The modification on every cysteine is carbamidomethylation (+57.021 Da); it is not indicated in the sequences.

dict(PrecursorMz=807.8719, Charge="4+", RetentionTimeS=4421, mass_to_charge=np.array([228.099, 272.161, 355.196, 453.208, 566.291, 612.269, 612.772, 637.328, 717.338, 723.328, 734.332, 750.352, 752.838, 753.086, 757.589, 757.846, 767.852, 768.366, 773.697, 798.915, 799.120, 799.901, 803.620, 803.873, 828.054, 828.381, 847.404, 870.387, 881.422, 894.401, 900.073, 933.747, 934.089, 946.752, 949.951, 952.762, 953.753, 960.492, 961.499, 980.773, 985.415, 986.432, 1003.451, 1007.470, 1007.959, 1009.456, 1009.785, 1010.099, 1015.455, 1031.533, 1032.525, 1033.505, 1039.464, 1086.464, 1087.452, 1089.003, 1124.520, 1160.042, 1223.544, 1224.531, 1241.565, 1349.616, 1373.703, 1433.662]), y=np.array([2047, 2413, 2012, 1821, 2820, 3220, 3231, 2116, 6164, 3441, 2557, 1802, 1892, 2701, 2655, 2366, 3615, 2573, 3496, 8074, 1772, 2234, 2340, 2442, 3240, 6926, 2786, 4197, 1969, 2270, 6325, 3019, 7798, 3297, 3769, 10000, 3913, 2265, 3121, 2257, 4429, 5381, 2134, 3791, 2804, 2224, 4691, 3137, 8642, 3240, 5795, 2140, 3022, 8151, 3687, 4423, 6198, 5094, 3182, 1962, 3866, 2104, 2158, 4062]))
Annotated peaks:
y7	723.328
y8 +F	870.387
y9 +D	985.415
y10 +T	1086.464
y11 +H	1223.544
y11++	612.269
y13 +PL	1433.662
y13++	717.338
y14++ +T	767.852
y16++ +NI	881.422
y17++ +H	949.951
y18++ +D	1007.470
y19++ +Y	1089.003
y20++ +A	1124.520
y21++ +A	1160.042
y21+++	773.697
y22++ +Y	1241.565
y22+++	828.054
y24++ +SE	1349.616
y24+++	900.073
y25+++ +T	933.747
y26+++ +G	952.762
y27+++ +T	986.432
y28+++ +S	1015.455
b3 +LAS	272.161
b14++	734.332
b4-H2O	355.196
parent-NH3++++	803.620
y11++ M+1	612.772
parent-NH3++++ M+1	803.873
y25+++ M+1	934.089
Sequence: LASTGTSEYAAYDHNITPLHTDFSGSSTER (0.99)
Modified residues: none
Calculated mass: 3227.4643 Da
Precursor mass error: -1.8 ppm
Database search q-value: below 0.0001
Taxon: Cricetulus griseus
Order not fixed by the main ion series: L1-A2, S7-E8, N15-I16, P18-L19, S24-R30

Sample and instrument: Sample organism: Cricetulus griseus. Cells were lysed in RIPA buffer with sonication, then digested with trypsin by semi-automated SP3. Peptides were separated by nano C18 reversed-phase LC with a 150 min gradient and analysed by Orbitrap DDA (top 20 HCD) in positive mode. Sample details: strain: CHO-K1 (monoclonal antibody producing); material: cells; medium: SFM-II; treatment: 37 °C (no shift). Peptides were produced with trypsin as the protease. Mass spectrometer: Orbitrap Eclipse. Fragmentation method: HCD.